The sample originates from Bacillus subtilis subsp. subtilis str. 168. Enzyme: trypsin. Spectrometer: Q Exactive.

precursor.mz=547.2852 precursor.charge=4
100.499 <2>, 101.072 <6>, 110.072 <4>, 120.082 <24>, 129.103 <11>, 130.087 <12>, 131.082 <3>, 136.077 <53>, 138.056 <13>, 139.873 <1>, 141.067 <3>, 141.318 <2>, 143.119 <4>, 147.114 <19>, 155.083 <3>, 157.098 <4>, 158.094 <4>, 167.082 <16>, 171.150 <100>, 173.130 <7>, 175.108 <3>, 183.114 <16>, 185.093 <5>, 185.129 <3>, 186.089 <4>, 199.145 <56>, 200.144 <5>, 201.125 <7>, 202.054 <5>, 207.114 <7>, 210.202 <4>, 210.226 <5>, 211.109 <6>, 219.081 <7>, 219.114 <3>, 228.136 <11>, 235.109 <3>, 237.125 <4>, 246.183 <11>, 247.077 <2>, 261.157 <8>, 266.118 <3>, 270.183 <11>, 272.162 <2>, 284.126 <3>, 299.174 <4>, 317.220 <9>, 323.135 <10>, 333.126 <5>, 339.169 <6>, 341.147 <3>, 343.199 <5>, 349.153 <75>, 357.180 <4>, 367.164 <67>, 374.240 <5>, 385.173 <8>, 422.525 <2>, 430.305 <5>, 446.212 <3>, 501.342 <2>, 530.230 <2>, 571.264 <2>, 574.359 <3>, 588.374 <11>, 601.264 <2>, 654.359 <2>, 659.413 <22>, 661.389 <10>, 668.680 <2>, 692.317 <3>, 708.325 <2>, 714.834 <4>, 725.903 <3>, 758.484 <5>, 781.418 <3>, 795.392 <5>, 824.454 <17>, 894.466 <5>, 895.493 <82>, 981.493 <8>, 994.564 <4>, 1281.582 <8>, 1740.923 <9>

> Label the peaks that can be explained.
101.072	immonium Q
110.072	immonium H
120.082	immonium F
129.103	y1-H2O
130.087	y1-NH3
136.077	immonium Y
147.114	y1
200.144	a2
211.109	b2-NH3
228.136	b2
246.183	y2
272.162	int. SAL
299.174	b3
317.220	y3
333.126	int. NAM[+15.9949]
343.199	int. ASAL
430.305	y4
446.212	b4
501.342	y5
588.374	y6
659.413	y7
714.834	b12²⁺
758.484	y8
1281.582	b11
1740.923	y16

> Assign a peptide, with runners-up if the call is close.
{"LNAM[+15.9949]YQAAHHQFVASALAVK": 0.99}

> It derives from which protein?
Aryl-phospho-beta-D-glucosidase BglH (bglH, P40740), residues 198 to 217.

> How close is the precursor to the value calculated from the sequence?
The error is +0.7 ppm, given a calculated m/z of 547.2848.